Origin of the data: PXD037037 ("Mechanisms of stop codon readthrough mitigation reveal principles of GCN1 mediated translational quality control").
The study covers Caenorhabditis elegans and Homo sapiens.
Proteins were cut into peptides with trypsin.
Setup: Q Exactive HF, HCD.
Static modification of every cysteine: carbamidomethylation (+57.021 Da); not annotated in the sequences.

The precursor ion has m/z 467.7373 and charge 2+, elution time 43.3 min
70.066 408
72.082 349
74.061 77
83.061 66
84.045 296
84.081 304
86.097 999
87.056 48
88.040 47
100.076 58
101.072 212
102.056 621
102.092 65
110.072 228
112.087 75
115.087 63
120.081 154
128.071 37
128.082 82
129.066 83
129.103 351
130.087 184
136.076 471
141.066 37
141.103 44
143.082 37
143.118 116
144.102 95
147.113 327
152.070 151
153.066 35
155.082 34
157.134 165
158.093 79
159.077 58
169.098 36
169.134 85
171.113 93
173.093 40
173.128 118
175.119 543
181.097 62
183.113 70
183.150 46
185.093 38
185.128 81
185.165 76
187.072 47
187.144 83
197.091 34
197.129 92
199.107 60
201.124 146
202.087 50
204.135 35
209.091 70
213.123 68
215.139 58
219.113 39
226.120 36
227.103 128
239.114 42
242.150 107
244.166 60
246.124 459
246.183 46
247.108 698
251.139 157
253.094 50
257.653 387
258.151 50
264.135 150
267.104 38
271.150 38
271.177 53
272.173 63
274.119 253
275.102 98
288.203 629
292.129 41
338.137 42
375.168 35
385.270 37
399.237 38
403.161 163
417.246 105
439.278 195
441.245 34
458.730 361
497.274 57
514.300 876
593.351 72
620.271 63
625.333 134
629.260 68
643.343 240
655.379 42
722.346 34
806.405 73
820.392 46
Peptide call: QYEPEIR (0.99)
Mods: none; Monoisotopic mass: 933.4556 Da; Precursor mass error: +4.8 ppm; Explained intensity: 52%; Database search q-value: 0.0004
Peak annotations:
m/z 70.066: imm(P)
m/z 84.045: imm(E-H2O)
m/z 86.097: imm(L/I)
m/z 101.072: a1
m/z 102.056: imm(E)
m/z 112.087: imm(R-NH3)
m/z 136.076: imm(Y)
m/z 158.093: y1-NH3
m/z 175.119: y1
m/z 199.107: int(EP-CO)
m/z 209.091: int(EP-H2O)
m/z 227.103: int(EP)
m/z 257.653: y4(2+)
m/z 264.135: a2
m/z 271.177: y2-NH3
m/z 274.119: b2-H2O
m/z 275.102: b2-NH3
m/z 288.203: y2
m/z 292.129: b2
m/z 399.237: y3-H2O
m/z 403.161: b3-H2O
m/z 417.246: y3
m/z 458.730: p-H2O(2+)
m/z 497.274: y4-NH3
m/z 514.300: y4
m/z 625.333: y5-H2O
m/z 629.260: b5-H2O
m/z 643.343: y5
m/z 806.405: y6